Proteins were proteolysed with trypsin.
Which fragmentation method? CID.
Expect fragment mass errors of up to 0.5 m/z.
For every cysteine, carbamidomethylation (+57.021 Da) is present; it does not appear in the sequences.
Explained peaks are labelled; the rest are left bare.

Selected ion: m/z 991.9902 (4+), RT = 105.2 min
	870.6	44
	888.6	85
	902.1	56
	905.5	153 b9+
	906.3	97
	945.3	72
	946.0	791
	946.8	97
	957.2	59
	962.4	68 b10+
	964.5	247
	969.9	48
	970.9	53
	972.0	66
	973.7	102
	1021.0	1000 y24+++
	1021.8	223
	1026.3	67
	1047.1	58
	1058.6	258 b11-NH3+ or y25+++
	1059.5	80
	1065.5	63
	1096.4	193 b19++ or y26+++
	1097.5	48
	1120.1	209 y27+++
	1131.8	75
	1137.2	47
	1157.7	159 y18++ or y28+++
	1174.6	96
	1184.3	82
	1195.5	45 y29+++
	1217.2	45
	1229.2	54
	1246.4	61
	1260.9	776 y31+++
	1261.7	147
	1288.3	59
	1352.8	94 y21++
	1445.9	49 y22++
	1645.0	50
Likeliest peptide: NAPVLLALLGIWYINCYGCETHALLPYDQYMHR
ID confidence: 0.90
Mods: only the fixed ones
Formula: C182H270N46O48S3
Calculated monoisotopic mass: 3963.9263 Da
Precursor mass error: +1.4 ppm
Share of listed intensity explained: 49%
Bonds covered: 7 of 32
Order not shown by the fragments: N1-A2, P3-V4, A7-L9, Y13-R33